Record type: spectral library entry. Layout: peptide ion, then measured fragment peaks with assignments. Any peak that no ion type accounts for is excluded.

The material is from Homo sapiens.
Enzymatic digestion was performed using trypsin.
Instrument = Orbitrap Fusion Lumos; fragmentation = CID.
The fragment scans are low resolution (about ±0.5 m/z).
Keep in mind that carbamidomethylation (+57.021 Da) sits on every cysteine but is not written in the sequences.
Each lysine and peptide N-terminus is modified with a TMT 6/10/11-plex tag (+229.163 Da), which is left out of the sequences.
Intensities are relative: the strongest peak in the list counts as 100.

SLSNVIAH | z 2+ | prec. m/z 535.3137
914.65: 100 b7 / 843.57: 66 b6 / 730.41: 43 b5 / 526.39: 26 prec-18^2 / 227.09: 20 y2
155.92: 11 y1 / 631.31: 11 b4 / 340.20: 5 y3 / 209.12: 5 y2-18 / 517.42: 3 b3
702.39: 2 a5 / 815.58: 2 a6
Est. probability: 99%

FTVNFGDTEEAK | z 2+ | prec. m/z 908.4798
1010.56: 100 b7 / 806.40: 96 y5 / 899.57: 89 prec-18^2 / 1239.54: 58 y9 / 978.52: 55 y7
1439.64: 50 y11 / 691.31: 48 b4 / 838.49: 39 b5 / 577.23: 36 b3 / 1240.59: 35 b9
1125.55: 35 y8 / 447.27: 35 y2 / 376.28: 32 y1 / 1369.55: 30 b10 / 867.49: 27 a6
576.40: 26 y3 / 377.19: 25 b1 / 478.30: 23 b2 / 1338.62: 21 y10 / 807.24: 16 y5 iso1
705.49: 15 y4 / 549.41: 9 a3
Est. probability: 99%